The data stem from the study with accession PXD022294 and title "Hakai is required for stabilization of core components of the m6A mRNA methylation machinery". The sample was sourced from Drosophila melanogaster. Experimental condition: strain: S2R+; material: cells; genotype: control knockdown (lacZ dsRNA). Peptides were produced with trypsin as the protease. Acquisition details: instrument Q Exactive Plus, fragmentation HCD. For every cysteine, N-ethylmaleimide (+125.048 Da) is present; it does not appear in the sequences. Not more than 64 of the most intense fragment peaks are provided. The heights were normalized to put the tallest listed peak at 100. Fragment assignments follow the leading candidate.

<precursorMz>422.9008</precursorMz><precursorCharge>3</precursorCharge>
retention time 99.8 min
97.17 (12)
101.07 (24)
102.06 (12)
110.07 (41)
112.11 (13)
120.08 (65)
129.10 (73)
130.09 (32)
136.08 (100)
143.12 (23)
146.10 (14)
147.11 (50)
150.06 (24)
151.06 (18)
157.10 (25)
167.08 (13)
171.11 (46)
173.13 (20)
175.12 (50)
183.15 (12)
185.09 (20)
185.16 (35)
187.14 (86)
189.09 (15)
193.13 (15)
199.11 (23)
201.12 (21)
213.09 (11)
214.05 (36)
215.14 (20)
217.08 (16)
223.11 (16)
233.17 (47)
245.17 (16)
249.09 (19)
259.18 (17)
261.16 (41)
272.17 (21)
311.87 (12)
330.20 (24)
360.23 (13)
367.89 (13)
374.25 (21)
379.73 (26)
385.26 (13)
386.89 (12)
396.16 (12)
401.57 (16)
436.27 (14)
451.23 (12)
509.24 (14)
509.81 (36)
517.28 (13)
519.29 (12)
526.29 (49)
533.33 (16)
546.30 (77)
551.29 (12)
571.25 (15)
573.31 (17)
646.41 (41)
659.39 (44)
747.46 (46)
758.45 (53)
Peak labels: [(175.12, "y1 +R"), (374.25, "y3 +KA"), (546.30, "y5 +GD"), (659.39, "y6 +I"), (330.20, "y6²⁺"), (758.45, "y7 +V"), (379.73, "y7²⁺"), (436.27, "y8²⁺ +I"), (509.81, "y9²⁺ +F"), (249.09, "b2 +TM(ox)"), (396.16, "b3 +F"), (509.24, "b4 +I"), (185.09, "b2-CH4SO"), (401.57, "p-CH4SO³⁺"), (360.23, "internal FIV"), (120.08, "immonium F")]
Peptide candidates:
- TM(ox)FIVIGDKAR (near certain)
Formula: C56H95N15O16S | Matched intensity: 28% | Backbone bonds with an ion: 7 of 10 | Organism: Drosophila melanogaster | Observed mass: 1265.681 Da | Residues whose order the peaks leave open: T1-M2, G7-D8, K9-A10